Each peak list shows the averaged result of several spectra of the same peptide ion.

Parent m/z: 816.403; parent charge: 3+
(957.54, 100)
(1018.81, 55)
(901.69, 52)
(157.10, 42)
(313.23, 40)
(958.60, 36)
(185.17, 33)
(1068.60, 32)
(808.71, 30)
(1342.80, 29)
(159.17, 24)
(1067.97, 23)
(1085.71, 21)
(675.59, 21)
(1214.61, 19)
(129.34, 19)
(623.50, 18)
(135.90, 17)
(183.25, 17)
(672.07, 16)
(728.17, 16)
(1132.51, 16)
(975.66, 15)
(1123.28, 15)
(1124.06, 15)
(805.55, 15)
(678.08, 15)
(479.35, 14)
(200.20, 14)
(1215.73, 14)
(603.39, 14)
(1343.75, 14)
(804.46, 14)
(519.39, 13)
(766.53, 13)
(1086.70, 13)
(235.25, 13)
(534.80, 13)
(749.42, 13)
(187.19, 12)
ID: ALQVSFWC[Carbamidomethyl]IQEQPGQRPSMGK
Conf.: 99%
Other candidates: none
Cleavages seen: 11 of 20
Residues the ladder does not order: A1-L2, S5-F6, C8-I9, P13-Q15, P17-K21
Peak identities: 157.10 a2 | 159.17 imm W | 185.17 b2 | 187.19 y2-NH3 | 313.23 b3 | 479.35 y9^2+ | 519.39 y5 | 672.07 y12^2+ | 675.59 y6 | 804.46 a7 | 808.71 y14^2+ | 901.69 y15^2+ | 957.54 y9 | 958.60 y9 isotope | 1018.81 y17^2+ | 1067.97 y18^2+ | 1085.71 y10 | 1086.70 y10 isotope | 1132.51 y19^2+ | 1214.61 y11 | 1215.73 y11 isotope | 1342.80 y12 | 1343.75 y12 isotope

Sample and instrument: Organism of origin: Zea mays. Fragment ions were generated by HCD. Fragments were measured at unit resolution, so match them within 0.5 m/z.